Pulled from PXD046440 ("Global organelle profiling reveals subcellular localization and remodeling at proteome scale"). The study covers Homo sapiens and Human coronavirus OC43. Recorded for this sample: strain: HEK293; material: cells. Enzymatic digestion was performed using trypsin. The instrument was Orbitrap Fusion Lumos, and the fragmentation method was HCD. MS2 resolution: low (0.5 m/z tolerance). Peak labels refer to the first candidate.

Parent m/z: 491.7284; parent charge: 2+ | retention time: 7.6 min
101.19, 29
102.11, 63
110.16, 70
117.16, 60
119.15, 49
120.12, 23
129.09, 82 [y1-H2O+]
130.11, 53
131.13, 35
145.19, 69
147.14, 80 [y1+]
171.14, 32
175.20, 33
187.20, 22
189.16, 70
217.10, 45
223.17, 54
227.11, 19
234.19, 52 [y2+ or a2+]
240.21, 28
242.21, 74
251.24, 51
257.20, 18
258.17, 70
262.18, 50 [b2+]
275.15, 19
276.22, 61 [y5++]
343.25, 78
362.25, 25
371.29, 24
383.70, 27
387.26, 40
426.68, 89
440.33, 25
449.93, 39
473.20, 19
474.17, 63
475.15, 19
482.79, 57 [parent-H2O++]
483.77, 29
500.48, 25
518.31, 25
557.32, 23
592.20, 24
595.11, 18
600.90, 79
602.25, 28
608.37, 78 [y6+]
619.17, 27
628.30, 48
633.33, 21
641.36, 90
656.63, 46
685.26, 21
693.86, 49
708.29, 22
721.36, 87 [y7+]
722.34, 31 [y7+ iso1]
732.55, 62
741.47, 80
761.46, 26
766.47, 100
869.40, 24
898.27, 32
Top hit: TC(cam)LGTESSK
Conf.: 99%
Modified residues: carbamidomethylation on C2
Monoisotopic mass: 981.4437 Da
Matched intensity: 20%
Bonds covered: 4 of 8
Protein match: Consortin (CNST, Q6PJW8)
Protein positions: 316-324
Organism: Homo sapiens
Measured neutral mass: 981.442 Da
Order not shown by the fragments: T1-C2, T5-S8